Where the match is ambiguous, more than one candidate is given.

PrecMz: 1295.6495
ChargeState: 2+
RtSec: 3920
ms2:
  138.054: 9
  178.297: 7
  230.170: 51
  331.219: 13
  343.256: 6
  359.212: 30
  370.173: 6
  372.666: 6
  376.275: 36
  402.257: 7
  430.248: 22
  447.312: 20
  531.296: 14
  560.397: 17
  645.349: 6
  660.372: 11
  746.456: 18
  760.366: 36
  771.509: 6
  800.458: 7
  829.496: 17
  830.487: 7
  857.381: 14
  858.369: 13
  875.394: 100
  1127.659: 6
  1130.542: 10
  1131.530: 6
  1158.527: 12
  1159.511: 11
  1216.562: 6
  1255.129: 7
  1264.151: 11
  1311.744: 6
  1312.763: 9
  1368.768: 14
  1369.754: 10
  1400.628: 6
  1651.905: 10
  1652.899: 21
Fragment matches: y1 376.275 | y2 447.312 | y3 560.397 | y5 746.456 | b1 359.212 | b2 430.248 | b3 531.296 | b5 760.366 | b6 875.394 | b8 1158.527 | y6-CH4SO 829.496 | y9-CH4SO 1127.659 | y11-CH4SO 1311.744 | y12-CH4SO 1368.768 | y14-CH4SO 1651.905 | b6-H2O 857.381 | b6-NH3 858.369 | a1 331.219 | a2 402.257 | int. PSGQ 370.173 | whole tag 230.170
Plausible peptides:
* (+229.16)-EATNDDPWGPSGQLM(+15.99)GEIAK(+229.16) - 99%
PTMs: a TMT 6/10/11-plex tag on the N-terminus, oxidation on M15 and a TMT 6/10/11-plex tag on K20
Formula: C106[13C]8H178N26[15N]2O38S
Monoisotopic mass: 2589.2787 Da
Mass error: +2.2 ppm
Precursor neutral mass: 2589.284 Da

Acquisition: Species in the dataset: Homo sapiens and Mus musculus. Experimental condition: method: TMT isobaric labelling, high pH reversed-phase fractionation, nanoLC-MS/MS DDA; fraction: fraction 10. Proteins were subjected to digestion with trypsin. The spectra were recorded with HCD fragmentation.